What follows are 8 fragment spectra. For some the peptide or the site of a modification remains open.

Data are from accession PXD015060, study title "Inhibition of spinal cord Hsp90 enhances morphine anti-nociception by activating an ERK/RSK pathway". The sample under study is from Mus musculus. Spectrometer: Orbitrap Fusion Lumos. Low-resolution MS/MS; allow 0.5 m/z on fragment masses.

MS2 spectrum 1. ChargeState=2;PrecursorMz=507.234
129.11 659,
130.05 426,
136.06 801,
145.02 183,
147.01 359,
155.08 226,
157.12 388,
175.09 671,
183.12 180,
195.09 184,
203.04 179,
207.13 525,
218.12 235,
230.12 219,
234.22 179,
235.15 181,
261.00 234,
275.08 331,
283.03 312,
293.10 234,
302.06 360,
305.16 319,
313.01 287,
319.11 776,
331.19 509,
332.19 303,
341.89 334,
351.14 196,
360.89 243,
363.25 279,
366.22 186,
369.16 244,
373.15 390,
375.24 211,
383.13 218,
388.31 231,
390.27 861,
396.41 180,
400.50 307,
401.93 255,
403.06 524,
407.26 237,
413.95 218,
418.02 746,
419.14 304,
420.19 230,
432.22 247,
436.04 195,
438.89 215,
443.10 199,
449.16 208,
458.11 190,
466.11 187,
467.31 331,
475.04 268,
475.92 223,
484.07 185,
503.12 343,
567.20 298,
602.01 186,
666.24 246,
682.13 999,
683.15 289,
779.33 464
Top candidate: unknown

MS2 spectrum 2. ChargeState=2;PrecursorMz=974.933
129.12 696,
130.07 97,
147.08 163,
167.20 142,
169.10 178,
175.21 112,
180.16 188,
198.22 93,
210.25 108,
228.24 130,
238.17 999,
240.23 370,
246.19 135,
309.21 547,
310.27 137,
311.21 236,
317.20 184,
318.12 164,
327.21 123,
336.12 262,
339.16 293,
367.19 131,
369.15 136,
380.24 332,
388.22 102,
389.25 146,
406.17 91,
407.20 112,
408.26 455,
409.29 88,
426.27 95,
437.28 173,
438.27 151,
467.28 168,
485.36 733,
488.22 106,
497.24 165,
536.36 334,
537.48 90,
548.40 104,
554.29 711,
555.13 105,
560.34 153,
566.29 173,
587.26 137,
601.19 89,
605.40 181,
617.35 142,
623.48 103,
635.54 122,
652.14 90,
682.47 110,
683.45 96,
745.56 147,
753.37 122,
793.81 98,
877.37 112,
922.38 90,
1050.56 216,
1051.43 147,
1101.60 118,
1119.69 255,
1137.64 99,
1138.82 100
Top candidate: S[Phospho]PAAVKS[Phospho]PAEAKS[Phospho]PAAVK
Confidence: 0.99
Could also be: n/a
Species: Mus musculus
Assigned peaks:
129.12 696 [y(1)-H2O],
130.07 97 [?],
147.08 163 [y(1)],
167.20 142 [b(2)-H3PO4],
169.10 178 [?],
175.21 112 [?],
180.16 188 [?],
198.22 93 [?],
210.25 108 [?],
228.24 130 [y(2)-H2O],
238.17 999 [b(3)-H3PO4],
240.23 370 [?],
246.19 135 [y(2)],
309.21 547 [b(4)-H3PO4],
310.27 137 [?],
311.21 236 [?],
317.20 184 [y(3)],
318.12 164 [?],
327.21 123 [?],
336.12 262 [b(3)],
339.16 293 [?],
367.19 131 [?],
369.15 136 [?],
380.24 332 [?],
388.22 102 [y(4)],
389.25 146 [b(4)-H2O],
406.17 91 [?],
407.20 112 [b(4)],
408.26 455 [b(5)-H3PO4],
409.29 88 [b(5)-H3PO4 iso1],
426.27 95 [?],
437.28 173 [?],
438.27 151 [?],
467.28 168 [y(5)-H2O],
485.36 733 [y(5)],
488.22 106 [b(5)-H2O],
497.24 165 [?],
536.36 334 [b(6)-H3PO4 or b(11)-H3PO4^2],
537.48 90 [?],
548.40 104 [?],
554.29 711 [y(6)-H3PO4],
555.13 105 [y(6)-H3PO4 iso1],
560.34 153 [?],
566.29 173 [?],
587.26 137 [?],
601.19 89 [?],
605.40 181 [?],
617.35 142 [b(6)-NH3],
623.48 103 [?],
635.54 122 [?],
652.14 90 [y(6)],
682.47 110 [y(7)-H3PO4],
683.45 96 [?],
745.56 147 [?],
753.37 122 [y(8)-H3PO4],
793.81 98 [?],
877.37 112 [?],
922.38 90 [?],
1050.56 216 [y(11)-H3PO4],
1051.43 147 [?],
1101.60 118 [?],
1119.69 255 [?],
1137.64 99 [?],
1138.82 100 [?]

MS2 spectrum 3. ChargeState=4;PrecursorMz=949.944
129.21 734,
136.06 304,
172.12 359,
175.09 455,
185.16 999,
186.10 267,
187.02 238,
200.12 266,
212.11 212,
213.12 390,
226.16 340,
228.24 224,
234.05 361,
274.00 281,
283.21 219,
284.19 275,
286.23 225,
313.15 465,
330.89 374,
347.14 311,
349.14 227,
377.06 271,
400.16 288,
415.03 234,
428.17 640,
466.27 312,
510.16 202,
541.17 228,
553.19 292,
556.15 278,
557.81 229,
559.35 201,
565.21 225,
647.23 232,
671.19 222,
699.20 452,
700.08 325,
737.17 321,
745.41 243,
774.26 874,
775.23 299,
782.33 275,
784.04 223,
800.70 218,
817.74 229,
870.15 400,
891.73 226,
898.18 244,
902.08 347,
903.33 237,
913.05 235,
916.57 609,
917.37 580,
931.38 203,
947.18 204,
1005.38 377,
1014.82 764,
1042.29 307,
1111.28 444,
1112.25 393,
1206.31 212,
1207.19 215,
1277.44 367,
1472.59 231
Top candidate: not identified

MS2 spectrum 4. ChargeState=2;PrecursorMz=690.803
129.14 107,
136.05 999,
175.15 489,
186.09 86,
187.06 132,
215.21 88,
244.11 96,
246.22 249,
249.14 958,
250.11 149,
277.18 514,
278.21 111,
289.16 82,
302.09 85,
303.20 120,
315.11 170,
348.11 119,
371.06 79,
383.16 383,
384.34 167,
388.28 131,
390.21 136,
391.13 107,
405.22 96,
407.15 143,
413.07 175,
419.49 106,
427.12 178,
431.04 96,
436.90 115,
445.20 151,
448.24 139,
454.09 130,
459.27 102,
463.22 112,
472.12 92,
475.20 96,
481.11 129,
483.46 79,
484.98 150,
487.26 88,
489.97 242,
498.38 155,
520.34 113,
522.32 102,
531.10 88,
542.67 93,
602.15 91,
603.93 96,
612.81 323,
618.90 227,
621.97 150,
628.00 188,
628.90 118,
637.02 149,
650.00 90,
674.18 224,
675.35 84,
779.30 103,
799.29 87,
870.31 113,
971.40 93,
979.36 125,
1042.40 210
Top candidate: no confident match

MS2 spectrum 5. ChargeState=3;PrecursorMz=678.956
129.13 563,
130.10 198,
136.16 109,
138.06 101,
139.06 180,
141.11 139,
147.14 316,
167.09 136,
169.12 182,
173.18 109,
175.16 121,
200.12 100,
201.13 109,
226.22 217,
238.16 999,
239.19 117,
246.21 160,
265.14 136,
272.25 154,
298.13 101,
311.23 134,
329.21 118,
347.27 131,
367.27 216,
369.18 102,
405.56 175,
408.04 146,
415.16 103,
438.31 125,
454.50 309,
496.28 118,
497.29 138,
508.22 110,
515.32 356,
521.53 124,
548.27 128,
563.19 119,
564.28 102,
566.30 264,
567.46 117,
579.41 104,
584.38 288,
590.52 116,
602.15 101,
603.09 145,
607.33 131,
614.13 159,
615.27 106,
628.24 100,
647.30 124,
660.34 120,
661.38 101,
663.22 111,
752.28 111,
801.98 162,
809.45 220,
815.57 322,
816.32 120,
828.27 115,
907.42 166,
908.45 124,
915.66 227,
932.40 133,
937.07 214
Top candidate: S[Phospho]PAEAKS[Phospho]PAEPKS[Phospho]PATVK
Confidence: 0.75
Could also be: S[Phospho]PAEAKS[Phospho]PAEPKSPAT[Phospho]VK 0.25
Species: Mus musculus
Assigned peaks for the leading candidate:
129.13 563 [y(1)-H2O],
130.10 198 [?],
136.16 109 [?],
138.06 101 [?],
139.06 180 [?],
141.11 139 [?],
147.14 316 [y(1)],
167.09 136 [b(2)-H3PO4],
169.12 182 [?],
173.18 109 [?],
175.16 121 [?],
200.12 100 [?],
201.13 109 [?],
226.22 217 [?],
238.16 999 [b(3)-H3PO4],
239.19 117 [?],
246.21 160 [y(2)],
265.14 136 [b(2)],
272.25 154 [?],
298.13 101 [?],
311.23 134 [?],
329.21 118 [y(3)-H2O],
347.27 131 [y(3)],
367.27 216 [b(4)-H3PO4 or b(7)-H3PO4^2],
369.18 102 [?],
405.56 175 [?],
408.04 146 [?],
415.16 103 [?],
438.31 125 [b(5)-H3PO4],
454.50 309 [y(8)^2],
496.28 118 [?],
497.29 138 [y(5)-H2O],
508.22 110 [?],
515.32 356 [y(5)],
521.53 124 [?],
548.27 128 [?],
563.19 119 [?],
564.28 102 [?],
566.30 264 [b(6)-H3PO4],
567.46 117 [b(6)-H3PO4 iso1],
579.41 104 [?],
584.38 288 [y(6)-H3PO4],
590.52 116 [?],
602.15 101 [?],
603.09 145 [y(11)^2],
607.33 131 [?],
614.13 159 [?],
615.27 106 [?],
628.24 100 [?],
647.30 124 [b(6)-NH3],
660.34 120 [?],
661.38 101 [?],
663.22 111 [?],
752.28 111 [?],
801.98 162 [?],
809.45 220 [y(8)-H3PO4 or b(14)^2],
815.57 322 [?],
816.32 120 [?],
828.27 115 [?],
907.42 166 [y(8)],
908.45 124 [y(8) iso1],
915.66 227 [?],
932.40 133 [?],
937.07 214 [?]

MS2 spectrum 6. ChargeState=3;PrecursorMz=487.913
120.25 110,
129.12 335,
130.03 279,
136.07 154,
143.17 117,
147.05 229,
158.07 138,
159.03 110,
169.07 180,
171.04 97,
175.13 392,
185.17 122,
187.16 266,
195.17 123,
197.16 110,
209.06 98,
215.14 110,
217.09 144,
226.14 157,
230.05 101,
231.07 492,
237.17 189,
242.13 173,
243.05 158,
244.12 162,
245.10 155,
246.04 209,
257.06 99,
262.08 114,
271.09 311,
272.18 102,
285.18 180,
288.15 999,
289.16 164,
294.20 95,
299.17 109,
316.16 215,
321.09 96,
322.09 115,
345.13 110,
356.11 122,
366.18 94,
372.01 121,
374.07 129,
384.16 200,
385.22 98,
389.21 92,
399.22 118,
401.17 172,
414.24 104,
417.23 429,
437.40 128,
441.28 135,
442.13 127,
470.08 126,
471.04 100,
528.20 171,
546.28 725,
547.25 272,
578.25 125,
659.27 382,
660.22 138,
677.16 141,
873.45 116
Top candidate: LELEGNM[Oxidation]LEELR
Confidence: 0.90
Could also be: n/a
Assigned peaks:
120.25 110 [?],
129.12 335 [?],
130.03 279 [?],
136.07 154 [?],
143.17 117 [?],
147.05 229 [?],
158.07 138 [y(1)-NH3],
159.03 110 [?],
169.07 180 [?],
171.04 97 [?],
175.13 392 [y(1)],
185.17 122 [?],
187.16 266 [?],
195.17 123 [?],
197.16 110 [?],
209.06 98 [?],
215.14 110 [a(2)],
217.09 144 [?],
226.14 157 [?],
230.05 101 [?],
231.07 492 [?],
237.17 189 [?],
242.13 173 [?],
243.05 158 [?],
244.12 162 [?],
245.10 155 [?],
246.04 209 [?],
257.06 99 [?],
262.08 114 [?],
271.09 311 [?],
272.18 102 [?],
285.18 180 [?],
288.15 999 [y(2)],
289.16 164 [?],
294.20 95 [?],
299.17 109 [?],
316.16 215 [?],
321.09 96 [?],
322.09 115 [?],
345.13 110 [?],
356.11 122 [b(3)],
366.18 94 [?],
372.01 121 [?],
374.07 129 [?],
384.16 200 [?],
385.22 98 [?],
389.21 92 [?],
399.22 118 [y(3)-H2O],
401.17 172 [?],
414.24 104 [?],
417.23 429 [y(3)],
437.40 128 [?],
441.28 135 [?],
442.13 127 [?],
470.08 126 [?],
471.04 100 [?],
528.20 171 [y(4)-H2O],
546.28 725 [y(4)],
547.25 272 [y(4) iso1],
578.25 125 [?],
659.27 382 [y(5)],
660.22 138 [y(5) iso1],
677.16 141 [?],
873.45 116 [?]

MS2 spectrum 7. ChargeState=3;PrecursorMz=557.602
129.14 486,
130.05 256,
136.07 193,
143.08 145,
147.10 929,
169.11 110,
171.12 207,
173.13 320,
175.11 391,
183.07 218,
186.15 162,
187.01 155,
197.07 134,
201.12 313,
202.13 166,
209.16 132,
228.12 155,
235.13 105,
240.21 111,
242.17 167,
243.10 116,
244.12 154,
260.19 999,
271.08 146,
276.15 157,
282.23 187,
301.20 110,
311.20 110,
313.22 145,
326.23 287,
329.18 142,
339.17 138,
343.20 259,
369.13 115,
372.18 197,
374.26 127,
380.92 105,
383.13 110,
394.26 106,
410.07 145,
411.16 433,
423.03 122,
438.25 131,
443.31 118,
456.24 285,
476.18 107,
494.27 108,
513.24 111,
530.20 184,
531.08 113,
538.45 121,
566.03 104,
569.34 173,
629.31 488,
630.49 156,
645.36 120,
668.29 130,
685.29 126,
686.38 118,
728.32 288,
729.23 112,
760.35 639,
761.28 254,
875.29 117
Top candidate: none found

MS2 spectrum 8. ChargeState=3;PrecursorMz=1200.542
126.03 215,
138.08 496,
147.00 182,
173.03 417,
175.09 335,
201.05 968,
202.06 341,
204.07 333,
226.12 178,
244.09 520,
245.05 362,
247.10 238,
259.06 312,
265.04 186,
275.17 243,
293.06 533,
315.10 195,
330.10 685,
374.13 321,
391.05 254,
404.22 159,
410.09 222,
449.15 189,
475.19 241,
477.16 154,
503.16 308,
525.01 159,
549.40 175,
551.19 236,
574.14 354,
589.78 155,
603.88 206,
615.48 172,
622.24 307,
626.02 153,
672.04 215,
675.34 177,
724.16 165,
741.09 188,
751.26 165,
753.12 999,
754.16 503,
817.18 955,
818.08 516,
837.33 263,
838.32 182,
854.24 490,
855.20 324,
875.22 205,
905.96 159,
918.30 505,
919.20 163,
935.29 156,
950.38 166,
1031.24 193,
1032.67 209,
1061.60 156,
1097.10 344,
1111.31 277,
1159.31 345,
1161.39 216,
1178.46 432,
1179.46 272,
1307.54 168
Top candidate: no reliable match